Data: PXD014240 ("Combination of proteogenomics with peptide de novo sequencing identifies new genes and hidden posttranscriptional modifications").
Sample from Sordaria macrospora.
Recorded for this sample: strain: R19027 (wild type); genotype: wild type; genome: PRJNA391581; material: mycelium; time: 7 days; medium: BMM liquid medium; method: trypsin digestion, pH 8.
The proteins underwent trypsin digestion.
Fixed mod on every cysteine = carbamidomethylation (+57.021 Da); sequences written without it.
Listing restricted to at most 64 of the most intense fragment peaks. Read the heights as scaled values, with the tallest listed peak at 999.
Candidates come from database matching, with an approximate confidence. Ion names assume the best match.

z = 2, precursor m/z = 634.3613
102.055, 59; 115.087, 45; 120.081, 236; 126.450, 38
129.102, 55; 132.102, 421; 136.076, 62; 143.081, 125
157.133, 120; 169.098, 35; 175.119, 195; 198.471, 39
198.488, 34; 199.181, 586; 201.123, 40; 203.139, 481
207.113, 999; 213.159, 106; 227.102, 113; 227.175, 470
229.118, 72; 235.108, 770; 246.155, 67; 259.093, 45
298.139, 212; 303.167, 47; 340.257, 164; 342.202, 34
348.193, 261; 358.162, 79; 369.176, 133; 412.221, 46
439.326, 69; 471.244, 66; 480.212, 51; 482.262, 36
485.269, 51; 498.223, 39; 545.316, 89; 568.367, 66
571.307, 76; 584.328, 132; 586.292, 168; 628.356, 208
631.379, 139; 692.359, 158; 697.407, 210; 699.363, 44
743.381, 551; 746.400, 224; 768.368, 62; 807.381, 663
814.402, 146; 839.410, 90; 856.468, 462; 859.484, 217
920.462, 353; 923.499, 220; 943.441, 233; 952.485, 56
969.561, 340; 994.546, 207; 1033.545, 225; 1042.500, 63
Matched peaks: 199.18 (a(2)) | 203.14 (y(2)) | 227.18 (b(2)) | 132.10 (y(1)) | 923.50 (b(8)) | 298.14 (internal PEA) | 697.41 (b(6)) | 994.55 (b(9)) | 340.26 (b(3)) | 369.18 (internal PEAA) | 358.16 (internal VEE) | 571.31 (y(6)) | 439.33 (b(4)) | 568.37 (b(5)) | 471.24 (internal LVEE) | 102.06 (immonium E) | 342.20 (internal LVE)
Matches:
1. LILVEEPEAAAL (prob. 99%)
Modifications: none | Precursor mass error: +0.7 ppm | Bond coverage: 9 of 11 | Protein: Actin-like ATPase domain-containing protein (SMACR_05288, A0A8S8ZKZ6) | Protein positions: 247-258 | Specificity: one end was not made by the enzyme